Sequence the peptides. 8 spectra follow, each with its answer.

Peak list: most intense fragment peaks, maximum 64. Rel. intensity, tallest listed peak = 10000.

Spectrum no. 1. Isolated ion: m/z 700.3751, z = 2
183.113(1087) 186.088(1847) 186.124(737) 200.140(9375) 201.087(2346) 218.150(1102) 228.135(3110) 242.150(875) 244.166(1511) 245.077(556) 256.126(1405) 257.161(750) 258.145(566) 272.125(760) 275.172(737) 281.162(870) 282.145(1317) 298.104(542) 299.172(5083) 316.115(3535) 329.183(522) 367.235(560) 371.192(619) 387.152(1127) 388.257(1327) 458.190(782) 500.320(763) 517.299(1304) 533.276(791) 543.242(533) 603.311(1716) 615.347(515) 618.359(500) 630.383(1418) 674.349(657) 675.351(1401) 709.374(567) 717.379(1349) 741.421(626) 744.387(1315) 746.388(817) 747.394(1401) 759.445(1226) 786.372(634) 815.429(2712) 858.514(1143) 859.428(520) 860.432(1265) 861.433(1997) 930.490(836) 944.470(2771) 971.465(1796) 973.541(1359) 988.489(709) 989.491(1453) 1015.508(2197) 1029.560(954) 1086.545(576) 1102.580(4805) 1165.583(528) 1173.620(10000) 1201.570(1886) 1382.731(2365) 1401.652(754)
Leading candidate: NIAEDVQLEIQK
Confidence in the match: 0.99
Alternatives: nothing close
Modifications: none
Theoretical neutral mass: 1398.7355 Da
Explained intensity: 31%
Fragment assignments:
183.113(1087)[n/a] 186.088(1847)[n/a] 186.124(737)[n/a] 200.140(9375)[a2] 201.087(2346)[n/a] 218.150(1102)[n/a] 228.135(3110)[b2] 242.150(875)[n/a] 244.166(1511)[n/a] 245.077(556)[n/a] 256.126(1405)[n/a] 257.161(750)[y2-H2O] 258.145(566)[y2-NH3] 272.125(760)[n/a] 275.172(737)[y2] 281.162(870)[b3-H2O] 282.145(1317)[b3-NH3] 298.104(542)[internal-AED-H2O] 299.172(5083)[b3] 316.115(3535)[internal-AED] 329.183(522)[n/a] 367.235(560)[n/a] 371.192(619)[internal-QLE] 387.152(1127)[n/a] 388.257(1327)[y3] 458.190(782)[n/a] 500.320(763)[n/a] 517.299(1304)[y4] 533.276(791)[n/a] 543.242(533)[b5] 603.311(1716)[n/a] 615.347(515)[n/a] 618.359(500)[n/a] 630.383(1418)[y5] 674.349(657)[n/a] 675.351(1401)[n/a] 709.374(567)[n/a] 717.379(1349)[n/a] 741.421(626)[y6-NH3] 744.387(1315)[n/a] 746.388(817)[n/a] 747.394(1401)[n/a] 759.445(1226)[n/a] 786.372(634)[n/a] 815.429(2712)[n/a] 858.514(1143)[n/a] 859.428(520)[n/a] 860.432(1265)[n/a] 861.433(1997)[n/a] 930.490(836)[n/a] 944.470(2771)[n/a] 971.465(1796)[n/a] 973.541(1359)[n/a] 988.489(709)[n/a] 989.491(1453)[n/a] 1015.508(2197)[n/a] 1029.560(954)[n/a] 1086.545(576)[n/a] 1102.580(4805)[n/a] 1165.583(528)[n/a] 1173.620(10000)[n/a] 1201.570(1886)[n/a] 1382.731(2365)[n/a] 1401.652(754)[n/a]

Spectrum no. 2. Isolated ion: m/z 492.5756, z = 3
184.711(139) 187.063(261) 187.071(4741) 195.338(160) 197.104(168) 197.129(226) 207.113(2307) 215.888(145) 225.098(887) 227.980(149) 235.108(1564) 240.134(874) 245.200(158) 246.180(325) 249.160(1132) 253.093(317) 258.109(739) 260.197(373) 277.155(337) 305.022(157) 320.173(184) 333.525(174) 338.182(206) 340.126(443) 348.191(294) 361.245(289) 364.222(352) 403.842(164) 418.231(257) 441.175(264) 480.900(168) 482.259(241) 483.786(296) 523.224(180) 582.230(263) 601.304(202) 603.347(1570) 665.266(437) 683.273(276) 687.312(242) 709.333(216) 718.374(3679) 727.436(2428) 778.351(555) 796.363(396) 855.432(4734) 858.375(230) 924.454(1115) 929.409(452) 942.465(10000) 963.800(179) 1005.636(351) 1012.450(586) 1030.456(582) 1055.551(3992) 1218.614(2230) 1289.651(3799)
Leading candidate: GEAYISHDGGQTIK
Confidence in the match: 0.99
Alternatives: nothing close
Modifications: none
Theoretical neutral mass: 1474.7052 Da
Explained intensity: 79%
Fragment assignments:
184.711(139)[n/a] 187.063(261)[n/a] 187.071(4741)[b2] 195.338(160)[n/a] 197.104(168)[internal-SH-CO] 197.129(226)[n/a] 207.113(2307)[internal-AY-CO] 215.888(145)[n/a] 225.098(887)[internal-SH] 227.980(149)[n/a] 235.108(1564)[internal-AY] 240.134(874)[n/a] 245.200(158)[n/a] 246.180(325)[n/a] 249.160(1132)[internal-YI-CO] 253.093(317)[internal-HD] 258.109(739)[b3] 260.197(373)[y2] 277.155(337)[internal-YI] 305.022(157)[n/a] 320.173(184)[internal-ISH-H2O] 333.525(174)[n/a] 338.182(206)[internal-ISH] 340.126(443)[internal-SHD] 348.191(294)[internal-AYI] 361.245(289)[y3] 364.222(352)[n/a] 403.842(164)[n/a] 418.231(257)[n/a] 441.175(264)[n/a] 480.900(168)[n/a] 482.259(241)[n/a] 483.786(296)[n/a] 523.224(180)[n/a] 582.230(263)[n/a] 601.304(202)[n/a] 603.347(1570)[y6] 665.266(437)[n/a] 683.273(276)[n/a] 687.312(242)[n/a] 709.333(216)[n/a] 718.374(3679)[y7] 727.436(2428)[n/a] 778.351(555)[n/a] 796.363(396)[n/a] 855.432(4734)[y8] 858.375(230)[n/a] 924.454(1115)[y9-H2O] 929.409(452)[n/a] 942.465(10000)[y9] 963.800(179)[n/a] 1005.636(351)[n/a] 1012.450(586)[n/a] 1030.456(582)[n/a] 1055.551(3992)[y10] 1218.614(2230)[y11] 1289.651(3799)[y12]

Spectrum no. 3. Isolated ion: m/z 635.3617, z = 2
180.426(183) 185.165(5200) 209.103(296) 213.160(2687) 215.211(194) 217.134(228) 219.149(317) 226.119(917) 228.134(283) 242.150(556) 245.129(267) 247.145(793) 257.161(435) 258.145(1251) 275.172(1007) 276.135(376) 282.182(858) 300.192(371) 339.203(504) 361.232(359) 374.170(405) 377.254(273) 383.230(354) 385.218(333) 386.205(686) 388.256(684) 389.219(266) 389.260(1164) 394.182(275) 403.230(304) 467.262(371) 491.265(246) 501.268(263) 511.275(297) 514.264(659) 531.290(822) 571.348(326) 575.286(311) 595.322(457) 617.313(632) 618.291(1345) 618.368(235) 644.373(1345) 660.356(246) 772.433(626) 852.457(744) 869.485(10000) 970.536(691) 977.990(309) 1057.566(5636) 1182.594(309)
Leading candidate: IVSTPQIQQQK
Confidence in the match: 0.99
Alternatives: nothing close
Modifications: none
Theoretical neutral mass: 1268.7089 Da
Explained intensity: 77%
Fragment assignments:
180.426(183)[n/a] 185.165(5200)[a2] 209.103(296)[n/a] 213.160(2687)[b2] 215.211(194)[n/a] 217.134(228)[n/a] 219.149(317)[n/a] 226.119(917)[internal-PQ] 228.134(283)[n/a] 242.150(556)[internal-QI] 245.129(267)[n/a] 247.145(793)[n/a] 257.161(435)[y2-H2O] 258.145(1251)[y2-NH3] 275.172(1007)[y2] 276.135(376)[n/a] 282.182(858)[b3-H2O] 300.192(371)[b3] 339.203(504)[internal-PQI] 361.232(359)[n/a] 374.170(405)[n/a] 377.254(273)[n/a] 383.230(354)[b4-H2O] 385.218(333)[y3-H2O] 386.205(686)[y3-NH3] 388.256(684)[n/a] 389.219(266)[n/a] 389.260(1164)[n/a] 394.182(275)[n/a] 403.230(304)[y3] 467.262(371)[internal-PQIQ] 491.265(246)[n/a] 501.268(263)[n/a] 511.275(297)[n/a] 514.264(659)[y4-NH3] 531.290(822)[y4] 571.348(326)[n/a] 575.286(311)[n/a] 595.322(457)[internal-PQIQQ] 617.313(632)[n/a] 618.291(1345)[n/a] 618.368(235)[n/a] 644.373(1345)[y5] 660.356(246)[n/a] 772.433(626)[y6] 852.457(744)[y7-NH3] 869.485(10000)[y7] 970.536(691)[y8] 977.990(309)[n/a] 1057.566(5636)[y9] 1182.594(309)[n/a]

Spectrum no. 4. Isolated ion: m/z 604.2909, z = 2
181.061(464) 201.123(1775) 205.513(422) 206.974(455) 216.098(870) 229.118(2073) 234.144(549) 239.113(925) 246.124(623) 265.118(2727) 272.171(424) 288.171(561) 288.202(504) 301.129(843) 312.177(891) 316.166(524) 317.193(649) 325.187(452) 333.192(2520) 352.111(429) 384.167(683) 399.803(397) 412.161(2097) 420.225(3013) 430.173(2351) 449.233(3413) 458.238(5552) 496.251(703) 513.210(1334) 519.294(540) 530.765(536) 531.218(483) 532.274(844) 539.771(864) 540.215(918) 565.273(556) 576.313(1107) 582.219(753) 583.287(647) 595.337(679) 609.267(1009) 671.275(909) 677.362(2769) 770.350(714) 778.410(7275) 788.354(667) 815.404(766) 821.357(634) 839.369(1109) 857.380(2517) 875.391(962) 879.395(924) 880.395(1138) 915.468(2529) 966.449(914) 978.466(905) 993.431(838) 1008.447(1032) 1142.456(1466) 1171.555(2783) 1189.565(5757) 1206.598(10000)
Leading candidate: EYHTTGVSWK
Confidence in the match: 0.99
Alternatives: nothing close
Modifications: none
Theoretical neutral mass: 1206.5669 Da
Explained intensity: 50%
Fragment assignments:
181.061(464)[n/a] 201.123(1775)[n/a] 205.513(422)[n/a] 206.974(455)[n/a] 216.098(870)[n/a] 229.118(2073)[n/a] 234.144(549)[n/a] 239.113(925)[internal-HT] 246.124(623)[n/a] 265.118(2727)[a2] 272.171(424)[n/a] 288.171(561)[n/a] 288.202(504)[n/a] 301.129(843)[internal-YH] 312.177(891)[n/a] 316.166(524)[y2-NH3] 317.193(649)[n/a] 325.187(452)[n/a] 333.192(2520)[y2] 352.111(429)[n/a] 384.167(683)[n/a] 399.803(397)[n/a] 412.161(2097)[b3-H2O] 420.225(3013)[y3] 430.173(2351)[b3] 449.233(3413)[y8-H2O^2] 458.238(5552)[y8^2] 496.251(703)[n/a] 513.210(1334)[b4-H2O] 519.294(540)[y4] 530.765(536)[y9-H2O^2] 531.218(483)[b4] 532.274(844)[n/a] 539.771(864)[y9^2] 540.215(918)[n/a] 565.273(556)[n/a] 576.313(1107)[y5] 582.219(753)[n/a] 583.287(647)[n/a] 595.337(679)[n/a] 609.267(1009)[n/a] 671.275(909)[b6-H2O] 677.362(2769)[y6] 770.350(714)[b7-H2O] 778.410(7275)[y7] 788.354(667)[b7] 815.404(766)[n/a] 821.357(634)[n/a] 839.369(1109)[n/a] 857.380(2517)[b8-H2O] 875.391(962)[b8] 879.395(924)[n/a] 880.395(1138)[n/a] 915.468(2529)[y8] 966.449(914)[n/a] 978.466(905)[n/a] 993.431(838)[n/a] 1008.447(1032)[n/a] 1142.456(1466)[n/a] 1171.555(2783)[n/a] 1189.565(5757)[n/a] 1206.598(10000)[n/a]

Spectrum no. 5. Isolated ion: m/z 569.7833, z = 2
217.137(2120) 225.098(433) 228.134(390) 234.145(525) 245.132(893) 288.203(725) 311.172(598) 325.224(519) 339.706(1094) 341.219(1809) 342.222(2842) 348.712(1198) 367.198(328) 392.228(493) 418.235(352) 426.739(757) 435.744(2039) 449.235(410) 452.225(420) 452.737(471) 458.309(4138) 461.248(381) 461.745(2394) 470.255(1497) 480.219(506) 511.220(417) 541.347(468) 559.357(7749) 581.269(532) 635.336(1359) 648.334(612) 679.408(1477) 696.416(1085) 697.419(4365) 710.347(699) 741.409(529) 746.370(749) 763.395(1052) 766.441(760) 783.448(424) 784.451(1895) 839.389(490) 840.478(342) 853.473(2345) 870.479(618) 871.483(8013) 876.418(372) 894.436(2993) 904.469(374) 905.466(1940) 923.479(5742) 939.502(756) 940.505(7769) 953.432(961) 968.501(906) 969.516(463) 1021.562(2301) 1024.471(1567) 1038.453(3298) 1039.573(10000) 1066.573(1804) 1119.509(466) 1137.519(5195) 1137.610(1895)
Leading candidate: IMMQSVNSTK
Confidence in the match: 0.90
Alternatives: nothing close
Modifications: none
Theoretical neutral mass: 1137.5522 Da
Explained intensity: 9%
Fragment assignments:
217.137(2120)[a2] 225.098(433)[n/a] 228.134(390)[n/a] 234.145(525)[n/a] 245.132(893)[b2] 288.203(725)[n/a] 311.172(598)[n/a] 325.224(519)[n/a] 339.706(1094)[n/a] 341.219(1809)[n/a] 342.222(2842)[n/a] 348.712(1198)[n/a] 367.198(328)[n/a] 392.228(493)[n/a] 418.235(352)[n/a] 426.739(757)[n/a] 435.744(2039)[n/a] 449.235(410)[y4] 452.225(420)[n/a] 452.737(471)[n/a] 458.309(4138)[n/a] 461.248(381)[n/a] 461.745(2394)[n/a] 470.255(1497)[n/a] 480.219(506)[n/a] 511.220(417)[n/a] 541.347(468)[n/a] 559.357(7749)[n/a] 581.269(532)[n/a] 635.336(1359)[y6] 648.334(612)[n/a] 679.408(1477)[n/a] 696.416(1085)[n/a] 697.419(4365)[n/a] 710.347(699)[n/a] 741.409(529)[n/a] 746.370(749)[y7-NH3] 763.395(1052)[y7] 766.441(760)[n/a] 783.448(424)[n/a] 784.451(1895)[n/a] 839.389(490)[n/a] 840.478(342)[n/a] 853.473(2345)[n/a] 870.479(618)[n/a] 871.483(8013)[n/a] 876.418(372)[y8-H2O] 894.436(2993)[y8] 904.469(374)[n/a] 905.466(1940)[n/a] 923.479(5742)[n/a] 939.502(756)[n/a] 940.505(7769)[n/a] 953.432(961)[n/a] 968.501(906)[n/a] 969.516(463)[n/a] 1021.562(2301)[n/a] 1024.471(1567)[n/a] 1038.453(3298)[n/a] 1039.573(10000)[n/a] 1066.573(1804)[n/a] 1119.509(466)[n/a] 1137.519(5195)[n/a] 1137.610(1895)[n/a]

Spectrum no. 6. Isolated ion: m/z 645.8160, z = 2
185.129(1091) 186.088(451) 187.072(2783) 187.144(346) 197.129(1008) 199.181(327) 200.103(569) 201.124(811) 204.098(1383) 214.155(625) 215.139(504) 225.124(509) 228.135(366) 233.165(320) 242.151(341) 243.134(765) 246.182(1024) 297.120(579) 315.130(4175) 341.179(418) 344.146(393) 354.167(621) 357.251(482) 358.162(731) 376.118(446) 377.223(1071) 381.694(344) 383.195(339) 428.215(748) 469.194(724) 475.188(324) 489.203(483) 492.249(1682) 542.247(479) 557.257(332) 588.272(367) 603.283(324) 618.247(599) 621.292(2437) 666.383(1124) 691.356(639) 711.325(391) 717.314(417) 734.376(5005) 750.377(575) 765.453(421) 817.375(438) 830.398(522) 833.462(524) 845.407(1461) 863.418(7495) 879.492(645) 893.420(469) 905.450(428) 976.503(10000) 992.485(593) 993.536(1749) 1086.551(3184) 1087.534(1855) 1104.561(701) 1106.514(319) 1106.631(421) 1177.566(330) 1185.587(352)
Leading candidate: DAQLELEDMVK
Confidence in the match: 0.99
Alternatives: nothing close
Modifications: none
Theoretical neutral mass: 1289.6173 Da
Explained intensity: 70%
Fragment assignments:
185.129(1091)[n/a] 186.088(451)[n/a] 187.072(2783)[b2] 187.144(346)[n/a] 197.129(1008)[n/a] 199.181(327)[n/a] 200.103(569)[internal-AQ] 201.124(811)[n/a] 204.098(1383)[n/a] 214.155(625)[internal-QL-CO] 215.139(504)[internal-LE-CO] 225.124(509)[internal-LE-H2O] 228.135(366)[n/a] 233.165(320)[n/a] 242.151(341)[internal-QL] 243.134(765)[internal-LE] 246.182(1024)[y2] 297.120(579)[b3-H2O] 315.130(4175)[b3] 341.179(418)[n/a] 344.146(393)[n/a] 354.167(621)[n/a] 357.251(482)[n/a] 358.162(731)[internal-LED] 376.118(446)[internal-EDM] 377.223(1071)[y3] 381.694(344)[n/a] 383.195(339)[n/a] 428.215(748)[b4] 469.194(724)[n/a] 475.188(324)[internal-EDMV] 489.203(483)[internal-LEDM] 492.249(1682)[y4] 542.247(479)[n/a] 557.257(332)[b5] 588.272(367)[n/a] 603.283(324)[y5-H2O] 618.247(599)[n/a] 621.292(2437)[y5] 666.383(1124)[n/a] 691.356(639)[n/a] 711.325(391)[n/a] 717.314(417)[n/a] 734.376(5005)[y6] 750.377(575)[n/a] 765.453(421)[n/a] 817.375(438)[n/a] 830.398(522)[n/a] 833.462(524)[n/a] 845.407(1461)[y7-H2O] 863.418(7495)[y7] 879.492(645)[n/a] 893.420(469)[n/a] 905.450(428)[n/a] 976.503(10000)[y8] 992.485(593)[n/a] 993.536(1749)[n/a] 1086.551(3184)[y9-H2O] 1087.534(1855)[y9-NH3] 1104.561(701)[y9] 1106.514(319)[n/a] 1106.631(421)[n/a] 1177.566(330)[n/a] 1185.587(352)[n/a]

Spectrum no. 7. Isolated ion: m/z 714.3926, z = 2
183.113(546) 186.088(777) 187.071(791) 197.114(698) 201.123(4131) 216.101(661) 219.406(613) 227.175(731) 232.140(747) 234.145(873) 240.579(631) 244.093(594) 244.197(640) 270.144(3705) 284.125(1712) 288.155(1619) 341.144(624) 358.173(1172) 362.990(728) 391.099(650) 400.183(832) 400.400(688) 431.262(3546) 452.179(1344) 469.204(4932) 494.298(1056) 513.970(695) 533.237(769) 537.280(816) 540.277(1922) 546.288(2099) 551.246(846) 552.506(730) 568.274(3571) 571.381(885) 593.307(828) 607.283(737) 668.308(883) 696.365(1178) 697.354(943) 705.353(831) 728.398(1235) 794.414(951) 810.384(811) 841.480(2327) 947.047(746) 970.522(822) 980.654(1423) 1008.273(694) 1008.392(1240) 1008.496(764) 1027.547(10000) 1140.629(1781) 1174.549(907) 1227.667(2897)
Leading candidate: SLSIGELSFLFSK
Confidence in the match: 0.99
Alternatives: nothing close
Modifications: none
Theoretical neutral mass: 1426.7708 Da
Explained intensity: 39%
Fragment assignments:
183.113(546)[b2-H2O] 186.088(777)[n/a] 187.071(791)[n/a] 197.114(698)[n/a] 201.123(4131)[b2] 216.101(661)[n/a] 219.406(613)[n/a] 227.175(731)[n/a] 232.140(747)[n/a] 234.145(873)[y2] 240.579(631)[n/a] 244.093(594)[n/a] 244.197(640)[n/a] 270.144(3705)[b3-H2O] 284.125(1712)[n/a] 288.155(1619)[b3] 341.144(624)[n/a] 358.173(1172)[n/a] 362.990(728)[n/a] 391.099(650)[n/a] 400.183(832)[n/a] 400.400(688)[n/a] 431.262(3546)[n/a] 452.179(1344)[n/a] 469.204(4932)[n/a] 494.298(1056)[y4] 513.970(695)[n/a] 533.237(769)[n/a] 537.280(816)[n/a] 540.277(1922)[n/a] 546.288(2099)[n/a] 551.246(846)[n/a] 552.506(730)[n/a] 568.274(3571)[n/a] 571.381(885)[n/a] 593.307(828)[n/a] 607.283(737)[n/a] 668.308(883)[n/a] 696.365(1178)[n/a] 697.354(943)[n/a] 705.353(831)[n/a] 728.398(1235)[y6] 794.414(951)[n/a] 810.384(811)[n/a] 841.480(2327)[y7] 947.047(746)[n/a] 970.522(822)[y8] 980.654(1423)[n/a] 1008.273(694)[n/a] 1008.392(1240)[n/a] 1008.496(764)[n/a] 1027.547(10000)[y9] 1140.629(1781)[y10] 1174.549(907)[n/a] 1227.667(2897)[y11]

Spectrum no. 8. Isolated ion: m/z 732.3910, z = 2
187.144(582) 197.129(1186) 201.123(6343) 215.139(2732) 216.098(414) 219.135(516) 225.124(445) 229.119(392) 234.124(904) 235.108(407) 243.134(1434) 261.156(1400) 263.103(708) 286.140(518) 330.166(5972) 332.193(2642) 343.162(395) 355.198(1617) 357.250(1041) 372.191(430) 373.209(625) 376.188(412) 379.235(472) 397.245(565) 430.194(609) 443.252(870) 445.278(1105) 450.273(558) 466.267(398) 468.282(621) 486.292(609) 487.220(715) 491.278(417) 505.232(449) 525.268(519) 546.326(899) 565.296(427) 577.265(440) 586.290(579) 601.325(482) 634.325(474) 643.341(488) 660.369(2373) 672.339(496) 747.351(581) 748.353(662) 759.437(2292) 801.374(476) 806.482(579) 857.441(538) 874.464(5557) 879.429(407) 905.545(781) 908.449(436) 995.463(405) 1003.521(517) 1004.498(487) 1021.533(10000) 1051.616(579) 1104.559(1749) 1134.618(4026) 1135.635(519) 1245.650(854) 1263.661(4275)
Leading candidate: SIELFDVNTIANK
Confidence in the match: 0.99
Alternatives: nothing close
Modifications: none
Theoretical neutral mass: 1462.7668 Da
Explained intensity: 74%
Fragment assignments:
187.144(582)[internal-TI-CO] 197.129(1186)[internal-TI-H2O] 201.123(6343)[b2] 215.139(2732)[internal-TI] 216.098(414)[internal-NT] 219.135(516)[n/a] 225.124(445)[internal-IE-H2O] 229.119(392)[n/a] 234.124(904)[n/a] 235.108(407)[internal-FD-CO] 243.134(1434)[internal-IE] 261.156(1400)[y2] 263.103(708)[internal-FD] 286.140(518)[n/a] 330.166(5972)[b3] 332.193(2642)[y3] 343.162(395)[n/a] 355.198(1617)[n/a] 357.250(1041)[n/a] 372.191(430)[n/a] 373.209(625)[n/a] 376.188(412)[internal-LFD] 379.235(472)[n/a] 397.245(565)[n/a] 430.194(609)[internal-DVNT] 443.252(870)[b4] 445.278(1105)[y4] 450.273(558)[n/a] 466.267(398)[n/a] 468.282(621)[n/a] 486.292(609)[n/a] 487.220(715)[n/a] 491.278(417)[n/a] 505.232(449)[internal-ELFD] 525.268(519)[n/a] 546.326(899)[y5] 565.296(427)[n/a] 577.265(440)[n/a] 586.290(579)[n/a] 601.325(482)[n/a] 634.325(474)[n/a] 643.341(488)[y6-NH3] 660.369(2373)[y6] 672.339(496)[n/a] 747.351(581)[n/a] 748.353(662)[n/a] 759.437(2292)[y7] 801.374(476)[n/a] 806.482(579)[n/a] 857.441(538)[y8-NH3] 874.464(5557)[y8] 879.429(407)[n/a] 905.545(781)[n/a] 908.449(436)[n/a] 995.463(405)[n/a] 1003.521(517)[y9-H2O] 1004.498(487)[y9-NH3] 1021.533(10000)[y9] 1051.616(579)[n/a] 1104.559(1749)[n/a] 1134.618(4026)[y10] 1135.635(519)[n/a] 1245.650(854)[y11-H2O] 1263.661(4275)[y11]

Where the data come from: The sample material stems from Saccharomyces cerevisiae. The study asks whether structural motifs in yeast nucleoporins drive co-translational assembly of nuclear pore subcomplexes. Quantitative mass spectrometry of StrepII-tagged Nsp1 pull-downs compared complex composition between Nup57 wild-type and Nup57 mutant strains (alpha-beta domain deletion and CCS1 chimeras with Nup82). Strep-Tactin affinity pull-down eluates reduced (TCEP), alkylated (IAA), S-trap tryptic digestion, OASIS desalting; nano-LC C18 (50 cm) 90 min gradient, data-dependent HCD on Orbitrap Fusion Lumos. The digestion used trypsin. Which instrument? Orbitrap Fusion Lumos. Where isotope peaks gave a fragment's charge, it was converted to its singly charged m/z.